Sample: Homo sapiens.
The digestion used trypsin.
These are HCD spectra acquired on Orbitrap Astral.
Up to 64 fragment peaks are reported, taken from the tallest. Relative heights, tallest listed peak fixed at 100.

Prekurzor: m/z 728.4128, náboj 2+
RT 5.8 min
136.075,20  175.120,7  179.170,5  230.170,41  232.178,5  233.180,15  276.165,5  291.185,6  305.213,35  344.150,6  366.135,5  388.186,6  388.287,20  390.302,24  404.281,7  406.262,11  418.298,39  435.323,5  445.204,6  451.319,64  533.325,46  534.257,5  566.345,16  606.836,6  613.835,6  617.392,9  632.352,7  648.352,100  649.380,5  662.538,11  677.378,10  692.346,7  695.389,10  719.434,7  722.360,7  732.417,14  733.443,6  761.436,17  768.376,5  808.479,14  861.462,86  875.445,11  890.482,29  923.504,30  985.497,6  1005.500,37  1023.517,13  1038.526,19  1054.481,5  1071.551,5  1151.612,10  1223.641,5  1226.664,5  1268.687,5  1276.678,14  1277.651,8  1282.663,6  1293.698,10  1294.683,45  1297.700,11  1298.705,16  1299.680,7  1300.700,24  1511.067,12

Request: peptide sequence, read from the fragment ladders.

Since the precursor at m/z 728.4128 has charge 2+, its neutral mass is 1454.811 Da.

y series, reading in from the C-terminus, initial value water plus a proton (19.018):
y1 451.319: +432.301 = K(+304.21)
y2 566.345: +115.026 = D
y3 695.389: +129.044 = E
y4 808.479: +113.090 = L/I
y5 923.504: +115.025 = D
y6 1038.526: +115.022 = D
Delta (MH+ - last y): 417.29 = L/I with the terminal +304.21

With a proton (1.007) as the starting point, the b ladder from the N-terminus reads:
b1 418.298: +417.291 = L/I with the terminal +304.21
b2 533.325: +115.027 = D
b3 648.352: +115.027 = D
b4 761.436: +113.084 = L/I
b5 890.482: +129.046 = E
b6 1005.500: +115.018 = D
MH+ - H2O - last b ion: 432.31 = K(+304.21)

Match = (tmtpro)-IDDLEDK(tmtpro), mass (calc.) = 1454.811 Da. Telling L from I takes more than these masses.

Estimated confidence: 99%
Fragment annotation: 305.213 cleaved tag | 390.302 a1 | 418.298 b1 | 451.319 y1 | 533.325 b2 | 566.345 y2 | 648.352 b3 | 677.378 y3-H2O | 695.389 y3 | 733.443 a4 | 761.436 b4 | 808.479 y4 | 890.482 b5 | 923.504 y5 | 1005.500 b6 | 1038.526 y6